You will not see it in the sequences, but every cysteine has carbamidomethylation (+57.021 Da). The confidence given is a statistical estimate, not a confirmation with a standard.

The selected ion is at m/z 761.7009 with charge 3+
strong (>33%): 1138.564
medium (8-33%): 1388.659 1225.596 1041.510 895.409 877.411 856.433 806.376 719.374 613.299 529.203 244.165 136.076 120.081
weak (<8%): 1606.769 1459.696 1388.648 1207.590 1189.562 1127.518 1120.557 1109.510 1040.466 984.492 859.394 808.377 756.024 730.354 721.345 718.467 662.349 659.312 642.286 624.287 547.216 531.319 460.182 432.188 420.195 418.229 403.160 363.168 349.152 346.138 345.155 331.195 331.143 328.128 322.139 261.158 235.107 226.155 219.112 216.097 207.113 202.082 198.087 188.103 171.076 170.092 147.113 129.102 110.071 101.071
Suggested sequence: QSFGGSLFAYSPGGAHGMLSSPK - 99%
Molecular formula: C102H151N27O31S
Monoisotopic mass: 2282.0790 Da
Share of listed intensity explained: 86%
Bond coverage: 16 of 22
Measured neutral mass: 2282.081 Da
Fragment ions: [(147.113, "y1"), (244.165, "y2"), (331.195, "y3"), (418.229, "y4"), (662.349, "y6"), (719.374, "y7"), (856.433, "y8"), (984.492, "y10"), (1041.510, "y11"), (1138.564, "y12"), (1225.596, "y13"), (613.299, "y13^2"), (1388.659, "y14"), (1459.696, "y15"), (730.354, "y15^2"), (1606.769, "y16"), (216.097, "b2"), (363.168, "b3"), (129.102, "y1-H2O"), (226.155, "y2-H2O"), (1120.557, "y12-H2O"), (1207.590, "y13-H2O"), (721.345, "y15-H2O^2"), (198.087, "b2-H2O"), (345.155, "b3-H2O"), (346.138, "b3-NH3"), (403.160, "b4-NH3"), (460.182, "b5-NH3"), (547.216, "b6-NH3"), (659.312, "b7-H2O"), (806.376, "b8-H2O"), (877.411, "b9-H2O"), (1127.518, "b11-H2O"), (101.071, "a1"), (188.103, "a2"), (756.024, "p-NH3^3"), (202.082, "int(GGS)"), (207.113, "int(SF-CO)"), (219.112, "int(FA)"), (235.107, "int(SF)"), (261.158, "int(LF)"), (322.139, "int(AYS)"), (349.152, "int(SFGG)"), (420.195, "int(PGGAH)"), (110.071, "Imm-H"), (120.081, "Imm-F"), (136.076, "Imm-Y")]

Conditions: The protease here was trypsin. Data acquired on Orbitrap Fusion Lumos.